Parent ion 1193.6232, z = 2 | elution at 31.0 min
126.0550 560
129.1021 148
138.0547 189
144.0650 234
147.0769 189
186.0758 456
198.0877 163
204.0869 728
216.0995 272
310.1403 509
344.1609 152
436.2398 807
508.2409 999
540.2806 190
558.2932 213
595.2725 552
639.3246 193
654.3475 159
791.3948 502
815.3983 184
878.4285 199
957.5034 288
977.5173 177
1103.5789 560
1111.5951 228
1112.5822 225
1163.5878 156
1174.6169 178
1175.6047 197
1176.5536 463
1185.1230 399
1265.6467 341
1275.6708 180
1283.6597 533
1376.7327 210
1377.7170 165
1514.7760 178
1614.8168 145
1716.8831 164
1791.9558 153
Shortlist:
- NTISAALTTHTTAPKSPVSPTYQ (99%)
Monoisotopic mass: 2385.2176 Da
Explained intensity: 56%
Bond coverage: 13 of 22
From protein: PDZ and LIM domain protein Zasp-like isoform X1 (LOC103515160, A0A3Q0J5P4)
Location: 100-122
Neutral mass: 2385.232 Da
Matched peaks:
y1 147.0769
b2-18 198.0877
b2 216.0995
y2 310.1403
y4 508.2409
b6-18 540.2806
b6 558.2932
y5 595.2725
b7-17 654.3475
y7 791.3948
y8 878.4285
y19-17^2 977.5173
y10 1103.5789
b11 1111.5951
y11 1174.6169
p-17^2 1185.1230
b13-18 1265.6467
y12 1275.6708
b13 1283.6597
y13 1376.7327
y15 1614.8168
b18 1791.9558

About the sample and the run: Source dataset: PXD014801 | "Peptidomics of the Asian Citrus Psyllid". Species: Diaphorina citri. A protease was not used on the sample before the peptides were measured. The experiment used Orbitrap Fusion Lumos as its mass spectrometer.